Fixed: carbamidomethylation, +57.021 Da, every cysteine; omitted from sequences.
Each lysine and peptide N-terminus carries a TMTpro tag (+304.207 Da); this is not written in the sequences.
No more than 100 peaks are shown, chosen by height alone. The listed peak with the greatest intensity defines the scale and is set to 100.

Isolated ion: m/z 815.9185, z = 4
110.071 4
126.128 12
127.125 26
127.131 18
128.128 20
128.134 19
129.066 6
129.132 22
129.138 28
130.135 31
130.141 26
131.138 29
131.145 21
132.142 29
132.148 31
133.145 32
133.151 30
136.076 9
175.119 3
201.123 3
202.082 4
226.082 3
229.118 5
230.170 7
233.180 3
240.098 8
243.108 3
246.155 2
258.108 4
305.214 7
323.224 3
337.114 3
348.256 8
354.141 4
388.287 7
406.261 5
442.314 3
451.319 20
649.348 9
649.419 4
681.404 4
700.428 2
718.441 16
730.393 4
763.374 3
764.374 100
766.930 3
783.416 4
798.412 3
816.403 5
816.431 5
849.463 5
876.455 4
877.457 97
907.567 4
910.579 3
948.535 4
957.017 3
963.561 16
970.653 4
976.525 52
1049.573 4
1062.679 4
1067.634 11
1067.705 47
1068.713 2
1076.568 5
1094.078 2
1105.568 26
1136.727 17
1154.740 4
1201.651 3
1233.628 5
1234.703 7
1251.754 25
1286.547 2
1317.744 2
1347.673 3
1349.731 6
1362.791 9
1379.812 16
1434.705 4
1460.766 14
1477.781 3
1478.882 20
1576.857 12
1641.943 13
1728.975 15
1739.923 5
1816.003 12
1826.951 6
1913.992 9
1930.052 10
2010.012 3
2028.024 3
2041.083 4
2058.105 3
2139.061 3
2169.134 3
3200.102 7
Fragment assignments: 451.319 (y1), 442.314 (y2²⁺), 970.653 (y3), 1067.705 (y4), 1234.703 (y5), 1349.731 (y6), 1477.781 (y7), 1576.857 (y8), 1739.923 (y9), 1826.951 (y10), 1913.992 (y11), 2028.024 (y12), 406.261 (b1), 649.348 (b3), 764.374 (b4), 877.457 (b5), 976.525 (b6), 1105.568 (b7), 1233.628 (b8), 1347.673 (b9), 1434.705 (b10), 1136.727 (y5-H3PO4), 1251.754 (y6-H3PO4), 1379.812 (y7-H3PO4), 1460.766 (y7-NH3), 730.393 (y7-H2O²⁺), 1478.882 (y8-H3PO4), 1641.943 (y9-H3PO4), 1728.975 (y10-H3PO4), 1816.003 (y11-H3PO4), 1930.052 (y12-H3PO4), 2010.012 (y12-H2O), 2058.105 (y13-H3PO4), 2139.061 (y13-NH3), 1094.078 (y14-H3PO4²⁺), 849.463 (a5), 948.535 (a6), 201.123 (internal DL-CO), 202.082 (internal NS), 229.118 (internal DL), 240.098 (internal EQ-H2O), 243.108 (internal QN), 258.108 (internal EQ), 136.076 (imm(Y)), 305.214 (whole tag), 126.128 (reporter ion), 127.125 (reporter ion), 127.131 (reporter ion), 128.128 (reporter ion), 128.134 (reporter ion), 129.132 (reporter ion), 129.138 (reporter ion), 130.135 (reporter ion), 130.141 (reporter ion), 131.138 (reporter ion), 131.145 (reporter ion), 132.142 (reporter ion), 132.148 (reporter ion), 133.145 (reporter ion), 133.151 (reporter ion), 1068.713 (y4 isotope)
Match: TQDDLVEQNSSYVQDS[+79.9663]PSKK
How sure: confident
Monoisotopic mass: 3259.6431 Da
Error: +0.5 ppm
Explained intensity: 84%
Bond coverage: 18 of 19
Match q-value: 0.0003
Source protein: mRNA cap guanine-N(7) methyltransferase (Rnmt, Q5U2U7)
Residues the ladder does not order: Q2-D3

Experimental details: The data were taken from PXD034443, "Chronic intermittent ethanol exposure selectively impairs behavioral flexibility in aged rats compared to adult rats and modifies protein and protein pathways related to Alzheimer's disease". The origin of the sample is Rattus norvegicus. Conditions of this sample: material: hippocampus; time: aged (70 weeks old at start); extract: phosphopeptide enrichment; tmt mix: ethanol gavage and water gavage rats; fraction: 5. Digestion: trypsin. Instrument | Q Exactive HF.